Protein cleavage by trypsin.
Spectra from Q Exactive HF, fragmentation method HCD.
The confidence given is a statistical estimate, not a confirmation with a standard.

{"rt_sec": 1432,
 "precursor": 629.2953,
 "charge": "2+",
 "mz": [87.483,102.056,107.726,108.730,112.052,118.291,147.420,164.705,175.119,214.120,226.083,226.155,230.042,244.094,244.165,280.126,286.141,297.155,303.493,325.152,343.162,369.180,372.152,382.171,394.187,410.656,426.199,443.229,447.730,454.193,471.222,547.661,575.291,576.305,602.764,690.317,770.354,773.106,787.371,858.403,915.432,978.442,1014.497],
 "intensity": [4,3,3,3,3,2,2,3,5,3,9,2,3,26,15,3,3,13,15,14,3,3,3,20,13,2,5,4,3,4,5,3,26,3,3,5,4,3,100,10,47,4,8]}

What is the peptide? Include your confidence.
{"ENVGAPDGQQSR": "99%"}

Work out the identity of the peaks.
175.119	y1
575.291	y5
690.317	y6
787.371	y7
394.187	y7++
858.403	y8
915.432	y9
1014.497	y10
244.094	b2
343.162	b3
471.222	b5
770.354	y7-NH3
226.083	b2-H2O
325.152	b3-H2O
382.171	b4-H2O
454.193	b5-NH3
102.056	a1
443.229	a5
214.120	internal NV

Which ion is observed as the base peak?
Peak at m/z 787.371, assigned y7: the last 7 residues (PDGQQSR), charge 1+.

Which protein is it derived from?
LD07162p (vig, Q9V426), residues 178 to 189.

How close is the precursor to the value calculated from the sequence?
Taking 629.2945 as the calculated m/z, the error equals +1.2 ppm.

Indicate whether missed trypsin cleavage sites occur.
No, none.